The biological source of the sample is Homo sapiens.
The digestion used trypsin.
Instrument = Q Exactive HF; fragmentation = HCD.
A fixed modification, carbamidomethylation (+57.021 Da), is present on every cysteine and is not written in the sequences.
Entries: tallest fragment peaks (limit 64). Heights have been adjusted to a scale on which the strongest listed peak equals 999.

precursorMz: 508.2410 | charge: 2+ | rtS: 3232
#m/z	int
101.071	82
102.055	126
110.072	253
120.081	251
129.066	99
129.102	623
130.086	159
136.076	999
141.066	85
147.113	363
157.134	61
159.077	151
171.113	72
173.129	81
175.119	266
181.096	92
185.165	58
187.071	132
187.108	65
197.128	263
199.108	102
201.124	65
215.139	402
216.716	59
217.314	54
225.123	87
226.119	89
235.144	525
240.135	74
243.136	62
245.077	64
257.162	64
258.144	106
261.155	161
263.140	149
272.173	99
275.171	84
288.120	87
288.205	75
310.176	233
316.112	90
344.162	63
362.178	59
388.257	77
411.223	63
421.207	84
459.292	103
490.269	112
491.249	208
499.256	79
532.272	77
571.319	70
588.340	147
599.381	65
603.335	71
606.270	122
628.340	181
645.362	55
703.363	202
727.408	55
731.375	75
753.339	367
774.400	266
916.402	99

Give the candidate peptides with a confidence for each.
VYFDTENK (prob. 0.99)

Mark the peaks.
147.113 -> y1 | 261.155 -> y2 | 491.249 -> y4 | 606.270 -> y5 | 753.339 -> y6 | 916.402 -> y7 | 263.140 -> b2 | 129.102 -> y1-18 | 130.086 -> y1-17 | 235.144 -> a2 | 102.055 -> immonium E | 120.081 -> immonium F | 136.076 -> immonium Y

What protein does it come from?
Elongation factor G, mitochondrial (GFM1, Q96RP9), residues 482 to 489.

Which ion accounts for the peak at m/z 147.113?
Ion y1 is the peak at m/z 147.113: the last residue (K), charge 1+.

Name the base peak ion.
Peak at m/z 136.076, assigned immonium Y: the immonium ion of tyrosine.

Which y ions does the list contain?
y1, y2, y4, y5, y6 and y7.